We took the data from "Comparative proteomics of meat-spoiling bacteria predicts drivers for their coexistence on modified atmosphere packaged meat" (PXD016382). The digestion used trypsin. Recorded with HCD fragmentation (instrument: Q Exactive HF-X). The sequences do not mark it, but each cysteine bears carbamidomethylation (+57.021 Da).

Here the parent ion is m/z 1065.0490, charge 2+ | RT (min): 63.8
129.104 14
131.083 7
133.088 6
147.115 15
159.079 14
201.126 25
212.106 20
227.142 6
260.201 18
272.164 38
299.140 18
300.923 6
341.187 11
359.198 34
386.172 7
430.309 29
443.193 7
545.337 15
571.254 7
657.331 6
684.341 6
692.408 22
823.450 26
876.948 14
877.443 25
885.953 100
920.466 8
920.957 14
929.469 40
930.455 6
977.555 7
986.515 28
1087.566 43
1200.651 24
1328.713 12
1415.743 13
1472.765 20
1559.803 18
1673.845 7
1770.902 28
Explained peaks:
* 129.104 = y1-H2O
* 131.083 = a2
* 147.115 = y1
* 159.079 = b2
* 201.126 = internal IS
* 212.106 = internal PN
* 260.201 = y2
* 272.164 = b3
* 299.140 = internal SPN
* 341.187 = b4-H2O
* 359.198 = b4
* 386.172 = internal SPNS
* 430.309 = y4
* 443.193 = internal PNSGS
* 545.337 = y5
* 571.254 = internal PNSGSQ
* 657.331 = b7
* 692.408 = y6
* 823.450 = y7
* 876.948 = y16-H2O++
* 877.443 = y16-NH3++
* 885.953 = y16++
* 920.466 = y17-H2O++
* 920.957 = y17-NH3++
* 929.469 = y17++
* 986.515 = y8
* 1087.566 = y9
* 1200.651 = y10
* 1328.713 = y11
* 1415.743 = y12
* 1472.765 = y13
* 1559.803 = y14
* 1673.845 = y15
* 1770.902 = y16
Ranking: {"SAISPNSGSQLTYMFDGLLK": 0.99}
Modifications: none; Precursor mass error: +15.2 ppm; Intensity explained: 95%; Bond coverage: 17 of 19; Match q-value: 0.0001; Order not shown by the fragments: S1-A2, G17-L18